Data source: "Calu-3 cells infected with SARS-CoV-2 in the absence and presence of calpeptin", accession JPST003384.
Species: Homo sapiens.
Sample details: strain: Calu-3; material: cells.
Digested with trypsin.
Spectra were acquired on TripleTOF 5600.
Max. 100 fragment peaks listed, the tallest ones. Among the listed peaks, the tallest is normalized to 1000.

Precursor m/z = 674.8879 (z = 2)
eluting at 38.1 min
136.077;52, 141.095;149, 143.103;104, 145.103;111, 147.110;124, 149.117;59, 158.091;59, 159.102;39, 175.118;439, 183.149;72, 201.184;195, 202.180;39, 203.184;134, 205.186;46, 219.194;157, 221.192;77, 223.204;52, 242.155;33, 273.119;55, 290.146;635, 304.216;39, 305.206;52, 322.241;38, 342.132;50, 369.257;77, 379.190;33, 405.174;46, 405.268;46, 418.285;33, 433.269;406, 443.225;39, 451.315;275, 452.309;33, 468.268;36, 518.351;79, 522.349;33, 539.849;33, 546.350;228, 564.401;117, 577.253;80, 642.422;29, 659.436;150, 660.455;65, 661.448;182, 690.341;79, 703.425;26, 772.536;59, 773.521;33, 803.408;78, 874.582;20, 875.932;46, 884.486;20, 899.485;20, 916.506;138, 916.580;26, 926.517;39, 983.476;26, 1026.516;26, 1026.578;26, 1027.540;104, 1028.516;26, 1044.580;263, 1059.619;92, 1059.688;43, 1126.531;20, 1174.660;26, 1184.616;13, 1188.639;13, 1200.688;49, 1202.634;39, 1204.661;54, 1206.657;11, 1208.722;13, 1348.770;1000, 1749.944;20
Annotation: 158.091 is y(1)-NH3; 175.118 is y(1); 273.119 is y(2)-NH3; 290.146 is y(2); 405.174 is y(3); 433.269 is b(1); 518.351 is a(2); 546.350 is b(2); 577.253 is y(5); 659.436 is b(3); 690.341 is y(6); 899.485 is y(8)-NH3; 916.506 is y(8); 1059.619 is b(7); 1174.660 is b(8); 1348.770 is precursor
Possible peptides:
  (itraq8)-QLLLTADDR | confident, 99%
Modifications: an iTRAQ 8-plex tag on the N-terminus; Error: -3.9 ppm; Matched intensity: 49%; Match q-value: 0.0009; Measured neutral mass: 1347.761 Da; Order not fixed by the main ion series: T5-A6